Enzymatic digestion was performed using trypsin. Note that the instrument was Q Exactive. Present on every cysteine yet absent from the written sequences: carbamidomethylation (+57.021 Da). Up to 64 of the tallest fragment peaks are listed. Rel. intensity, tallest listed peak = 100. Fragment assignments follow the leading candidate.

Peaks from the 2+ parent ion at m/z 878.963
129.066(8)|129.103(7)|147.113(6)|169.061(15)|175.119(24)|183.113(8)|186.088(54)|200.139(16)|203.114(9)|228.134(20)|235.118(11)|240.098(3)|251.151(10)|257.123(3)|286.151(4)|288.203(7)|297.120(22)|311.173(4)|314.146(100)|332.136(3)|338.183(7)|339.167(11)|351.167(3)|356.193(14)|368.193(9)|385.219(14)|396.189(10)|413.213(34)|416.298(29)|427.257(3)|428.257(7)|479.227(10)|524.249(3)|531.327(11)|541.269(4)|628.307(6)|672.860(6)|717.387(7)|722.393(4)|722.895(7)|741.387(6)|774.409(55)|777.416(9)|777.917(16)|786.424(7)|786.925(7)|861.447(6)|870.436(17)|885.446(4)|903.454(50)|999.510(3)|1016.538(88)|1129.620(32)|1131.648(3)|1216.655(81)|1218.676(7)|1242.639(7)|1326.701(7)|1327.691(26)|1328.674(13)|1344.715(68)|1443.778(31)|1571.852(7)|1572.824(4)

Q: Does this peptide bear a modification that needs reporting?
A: None.

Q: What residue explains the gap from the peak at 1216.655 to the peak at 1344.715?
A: gap=128.060; residue=glutamine (Q); residue mass=128.059

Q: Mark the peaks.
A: [(169.061, "b2-NH3"), (175.119, "y1"), (186.088, "b2"), (200.139, "internal QV-CO"), (228.134, "internal QV"), (257.123, "internal QQ"), (286.151, "a3"), (288.203, "y2"), (297.120, "b3-NH3"), (314.146, "b3"), (356.193, "internal QQV"), (385.219, "a4"), (396.189, "b4-NH3"), (413.213, "b4"), (416.298, "y3"), (524.249, "b5-NH3"), (531.327, "y4"), (541.269, "b5"), (628.307, "b6"), (672.860, "y12^2"), (717.387, "y6"), (722.393, "y13^2"), (741.387, "b7"), (774.409, "y7"), (777.416, "y14-H2O^2"), (777.917, "y14-NH3^2"), (786.424, "y14^2"), (786.925, "y14^2+i"), (885.446, "y8-H2O"), (903.454, "y8"), (999.510, "y9-NH3"), (1016.538, "y9"), (1129.620, "y10"), (1216.655, "y11"), (1326.701, "y12-H2O"), (1327.691, "y12-NH3"), (1344.715, "y12"), (1443.778, "y13"), (1571.852, "y14")]

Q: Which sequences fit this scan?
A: GQQVQSIIEGGEDKLR
Confidence: near certain

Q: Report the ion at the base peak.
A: The annotation at m/z 314.146 is b3, which stands for the first 3 residues (GQQ), charge 1+.

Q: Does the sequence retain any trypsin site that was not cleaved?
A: 1; cleavage was missed after K14.

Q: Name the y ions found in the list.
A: y1, y2, y3, y4, y6, y7, y8, y9, y10, y11, y12, y13 and y14.

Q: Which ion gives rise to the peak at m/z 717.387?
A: m/z 717.387: y6, the last 6 residues (GEDKLR), charge 1+.